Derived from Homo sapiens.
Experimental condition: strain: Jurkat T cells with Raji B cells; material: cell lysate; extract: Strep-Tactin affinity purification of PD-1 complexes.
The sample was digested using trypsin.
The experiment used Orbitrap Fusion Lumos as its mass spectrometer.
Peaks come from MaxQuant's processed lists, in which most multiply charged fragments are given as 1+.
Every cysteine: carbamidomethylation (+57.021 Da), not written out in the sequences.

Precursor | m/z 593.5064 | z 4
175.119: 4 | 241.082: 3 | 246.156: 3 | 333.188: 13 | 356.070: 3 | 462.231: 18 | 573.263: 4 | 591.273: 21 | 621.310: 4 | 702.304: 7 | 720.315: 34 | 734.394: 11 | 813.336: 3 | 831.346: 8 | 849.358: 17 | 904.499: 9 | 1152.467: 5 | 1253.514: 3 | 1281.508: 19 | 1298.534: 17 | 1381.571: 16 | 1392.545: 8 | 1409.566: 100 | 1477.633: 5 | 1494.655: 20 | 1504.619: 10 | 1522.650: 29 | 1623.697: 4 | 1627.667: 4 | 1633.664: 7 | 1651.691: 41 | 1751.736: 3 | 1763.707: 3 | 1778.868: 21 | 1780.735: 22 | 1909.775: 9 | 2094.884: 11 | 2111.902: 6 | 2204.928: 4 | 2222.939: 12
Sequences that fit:
1) MQQNIQELEEQLEEEESAR plus a calcium ion in place of two protons (+37.947 Da), site not determined: 90%
Organism: Homo sapiens
Assigned peaks: y(1) (175.119); y(2) (246.156); y(3) (333.188); y(4) (462.231); y(5) (591.273); y(6) (720.315); y(7) (849.358); y(17) (2111.902); b(9) (1152.467); b(10) (1281.508); b(11) (1409.566); b(12) (1522.650); b(13) (1651.691); b(14) (1780.735); b(15) (1909.775); y(5)-18 (573.263); y(6)-18 (702.304); y(7)-18 (831.346); y(17)-17 (2094.884); y(18)-17 (2222.939); b(11)-17 (1392.545); b(14)-17 (1763.707); a(10) (1253.514); a(11) (1381.571); a(12) (1494.655); a(13) (1623.697)